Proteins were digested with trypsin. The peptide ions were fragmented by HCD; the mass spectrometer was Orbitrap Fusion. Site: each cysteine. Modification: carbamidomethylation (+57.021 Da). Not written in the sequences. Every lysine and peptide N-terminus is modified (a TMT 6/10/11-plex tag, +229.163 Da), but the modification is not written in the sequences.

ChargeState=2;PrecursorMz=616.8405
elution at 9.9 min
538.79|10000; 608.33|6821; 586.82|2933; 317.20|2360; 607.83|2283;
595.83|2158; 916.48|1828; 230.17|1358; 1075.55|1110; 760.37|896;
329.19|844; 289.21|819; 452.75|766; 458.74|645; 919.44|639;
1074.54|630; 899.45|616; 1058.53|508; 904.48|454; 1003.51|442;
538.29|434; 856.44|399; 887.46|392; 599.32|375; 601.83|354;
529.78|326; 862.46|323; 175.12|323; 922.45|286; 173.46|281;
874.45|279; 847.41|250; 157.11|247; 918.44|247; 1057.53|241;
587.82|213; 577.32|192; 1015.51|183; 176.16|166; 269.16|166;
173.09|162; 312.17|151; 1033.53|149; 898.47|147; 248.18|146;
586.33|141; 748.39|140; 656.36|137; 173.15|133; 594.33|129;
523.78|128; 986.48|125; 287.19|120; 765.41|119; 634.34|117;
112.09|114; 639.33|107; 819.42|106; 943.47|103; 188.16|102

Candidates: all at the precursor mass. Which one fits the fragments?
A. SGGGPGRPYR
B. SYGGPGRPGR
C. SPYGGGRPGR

Option C.

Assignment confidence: 0.99
Fragment assignments: R-NH3 immonium 112.09; y1-H2O 157.11; y1 175.12; cleaved tag 230.17; a1 289.21; y3-NH3 312.17; b1 317.20; y3 329.19; b7²⁺ 452.75; y9²⁺ 458.74; b9²⁺ 529.78; b3 577.32; precursor-H2O²⁺ 607.83; precursor-NH3²⁺ 608.33; b4 634.34; y7-NH3 639.33; y7 656.36; b6 748.39; y8 819.42; b7-NH3 887.46; y9-NH3 899.45; b7 904.48; y9 916.48